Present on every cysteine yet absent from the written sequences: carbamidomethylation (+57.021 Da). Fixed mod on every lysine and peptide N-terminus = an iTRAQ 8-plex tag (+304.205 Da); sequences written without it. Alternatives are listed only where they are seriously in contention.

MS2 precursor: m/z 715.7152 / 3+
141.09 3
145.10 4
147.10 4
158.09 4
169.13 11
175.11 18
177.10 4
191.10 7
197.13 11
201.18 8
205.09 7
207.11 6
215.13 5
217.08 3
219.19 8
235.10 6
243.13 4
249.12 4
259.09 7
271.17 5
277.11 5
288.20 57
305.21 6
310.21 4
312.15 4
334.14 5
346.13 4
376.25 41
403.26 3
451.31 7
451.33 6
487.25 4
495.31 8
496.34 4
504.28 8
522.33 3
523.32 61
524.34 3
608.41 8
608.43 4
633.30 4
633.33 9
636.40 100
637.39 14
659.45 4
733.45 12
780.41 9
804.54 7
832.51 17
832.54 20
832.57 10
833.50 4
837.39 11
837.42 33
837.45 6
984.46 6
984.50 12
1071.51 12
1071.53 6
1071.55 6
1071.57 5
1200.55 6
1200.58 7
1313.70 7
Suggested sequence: AFLPVIESFGFETDLR
Match confidence: very high, 99%
Also possible: -
Elemental formula: C94[13C]7H153N22[15N]O28
Monoisotopic mass: 2144.1461 Da
Intensity explained: 59%
Peak labels: internal-PV 197.13; internal-ES 217.08; internal-IE 243.13; y2-NH3 271.17; y2 288.20; internal-GFE 334.14; b1 376.25; y4-NH3 487.25; a2 495.31; y4 504.28; b2 523.32; a3 608.41; y5 633.33; b3 636.40; b4 733.45; b5 832.54; y7 837.42; y8 984.46; y9 1071.51; y10 1200.55

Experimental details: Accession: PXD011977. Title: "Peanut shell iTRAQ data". This one is from Arachis hypogaea. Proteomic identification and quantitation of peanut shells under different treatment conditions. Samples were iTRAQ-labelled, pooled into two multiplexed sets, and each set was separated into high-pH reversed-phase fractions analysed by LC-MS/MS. The proteins were cleaved with trypsin. The mass spectrometer was TripleTOF 5600.